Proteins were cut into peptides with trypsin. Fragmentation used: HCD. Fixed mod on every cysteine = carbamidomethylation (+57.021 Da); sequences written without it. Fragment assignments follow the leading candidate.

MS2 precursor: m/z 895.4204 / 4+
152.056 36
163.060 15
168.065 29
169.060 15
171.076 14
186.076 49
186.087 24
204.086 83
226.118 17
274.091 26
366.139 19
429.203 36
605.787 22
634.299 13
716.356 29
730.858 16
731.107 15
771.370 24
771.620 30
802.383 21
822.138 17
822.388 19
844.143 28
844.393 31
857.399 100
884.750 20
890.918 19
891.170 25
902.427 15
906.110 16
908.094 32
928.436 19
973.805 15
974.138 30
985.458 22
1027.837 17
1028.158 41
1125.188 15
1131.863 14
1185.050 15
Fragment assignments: 857.399 (y9) | 429.203 (y9^2) | 928.436 (y10) | 985.458 (y11) | 605.787 (y13^2) | 634.299 (y14^2) | 1131.863 (y36^3) | 186.087 (b2) | 822.388 (b17^2) | 771.370 (b24^3) | 1185.050 (b25^2) | 908.094 (b29^3) | 169.060 (b2-NH3) | 890.918 (p-H2O^4) | 891.170 (p-NH3^4) | 171.076 (int P[+15.9949]G) | 226.118 (int PQ)
Peptide: GQTGEP[+15.9949]GIAGFKGEQGP[+15.9949]KGEP[+15.9949]GP[+15.9949]AGPQGAP[+15.9949]GPAGEEGK
Conf.: 0.30